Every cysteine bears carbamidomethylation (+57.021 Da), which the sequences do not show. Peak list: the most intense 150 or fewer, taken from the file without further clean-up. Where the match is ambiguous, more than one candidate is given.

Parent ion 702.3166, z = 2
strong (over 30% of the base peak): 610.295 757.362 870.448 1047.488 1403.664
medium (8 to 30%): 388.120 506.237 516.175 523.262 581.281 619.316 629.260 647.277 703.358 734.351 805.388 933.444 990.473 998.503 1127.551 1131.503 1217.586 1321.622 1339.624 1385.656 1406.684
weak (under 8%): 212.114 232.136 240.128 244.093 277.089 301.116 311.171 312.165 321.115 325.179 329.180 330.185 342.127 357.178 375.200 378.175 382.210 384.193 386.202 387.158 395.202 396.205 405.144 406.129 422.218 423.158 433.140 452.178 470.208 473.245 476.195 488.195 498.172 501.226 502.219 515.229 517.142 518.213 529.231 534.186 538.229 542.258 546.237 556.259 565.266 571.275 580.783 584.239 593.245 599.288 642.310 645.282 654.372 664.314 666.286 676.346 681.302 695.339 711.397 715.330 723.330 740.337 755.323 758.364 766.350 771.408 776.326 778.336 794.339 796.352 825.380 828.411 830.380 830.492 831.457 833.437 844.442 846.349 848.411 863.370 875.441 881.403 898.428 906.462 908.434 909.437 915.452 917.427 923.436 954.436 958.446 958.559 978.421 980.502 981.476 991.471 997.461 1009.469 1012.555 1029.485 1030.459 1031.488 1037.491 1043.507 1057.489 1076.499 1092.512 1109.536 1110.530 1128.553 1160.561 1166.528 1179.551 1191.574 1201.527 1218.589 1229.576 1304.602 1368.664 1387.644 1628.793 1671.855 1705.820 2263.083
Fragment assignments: 395.202 y(3); 523.262 y(4); 610.295 y(5); 757.362 y(6); 870.448 y(7); 998.503 y(8); 1127.551 y(9); 277.089 b(2); 406.129 b(3); 534.186 b(4); 647.277 b(5); 794.339 b(6); 378.175 y(3)-17; 506.237 y(4)-17; 740.337 y(6)-17; 980.502 y(8)-18; 981.476 y(8)-17; 1109.536 y(9)-18; 1110.530 y(9)-17; 342.127 b(3)-64; 388.120 b(3)-18; 516.175 b(4)-18; 629.260 b(5)-18; 776.326 b(6)-18; 863.370 b(7)-18; 766.350 a(6); 405.144 internal M[Oxidation]EQ; 396.205 y(3) 13C; 758.364 y(6) 13C; 1128.553 y(9) 13C
Match: EM[Oxidation]EQLFSQYGR
Conf.: 99%
Modified residues: oxidation on M2
Formula: C60H90N16O21S
Calculated mass: 1402.6187 Da
Precursor mass error: -0.0 ppm
Matched intensity: 33%
Bonds covered: 7 of 10
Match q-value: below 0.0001
Precursor neutral mass: 1402.619 Da
Order not fixed by the main ion series: E1-M2, Y9-R11
Apparently also in the isolation window: ADGLGGQADLMAER (2+), giving 244.093 b(3); 357.178 b(4); 375.200 y(3); 734.351 y(6); 805.388 y(7); 898.428 b(10); 933.444 y(8); 990.473 y(9); 1047.488 y(10)

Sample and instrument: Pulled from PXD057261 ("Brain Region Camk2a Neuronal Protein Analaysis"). Species: Mus musculus. Experimental condition: extract: BONCAT-labelled protein enrichment (DBCO beads). Digestion protease: trypsin. Acquisition was done on timsTOF Pro.